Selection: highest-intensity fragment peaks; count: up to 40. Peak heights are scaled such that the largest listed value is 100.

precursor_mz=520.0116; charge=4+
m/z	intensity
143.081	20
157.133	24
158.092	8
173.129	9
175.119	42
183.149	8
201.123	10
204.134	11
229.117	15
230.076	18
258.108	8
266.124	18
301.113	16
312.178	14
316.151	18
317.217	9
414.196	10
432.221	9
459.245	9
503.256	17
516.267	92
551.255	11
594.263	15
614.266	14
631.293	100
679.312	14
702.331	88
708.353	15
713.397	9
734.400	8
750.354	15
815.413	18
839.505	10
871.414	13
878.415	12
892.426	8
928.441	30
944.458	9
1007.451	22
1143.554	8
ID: AAIDNAIHQAQELAN[Deamidated]GFHR, probability 0.99
Modified residues: deamidation on N15
Molecular formula: C89H137N29O29
Mass error: +1.7 ppm
Bonds covered: 11 of 18
Protein's organism: Escherichia coli
Neutral mass: 2076.017 Da
Labelled peaks:
* 175.119 = y1
* 312.178 = y2
* 459.245 = y3
* 516.267 = y4
* 631.293 = y5
* 316.151 = y5++
* 702.331 = y6
* 815.413 = y7
* 944.458 = y8
* 1143.554 = y10
* 143.081 = b2
* 503.256 = b10++
* 158.092 = y1-NH3
* 614.266 = y5-NH3
* 201.123 = int. ID-CO
* 229.117 = int. ID
* 230.076 = int. DN
* 258.108 = int. QE
* 266.124 = int. HQ
* 301.113 = int. DNA
* 414.196 = int. AIDN

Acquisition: The sample is from Escherichia coli. The peptides result from digestion with trypsin. Tandem mass spectra were obtained on Q Exactive by means of HCD fragmentation.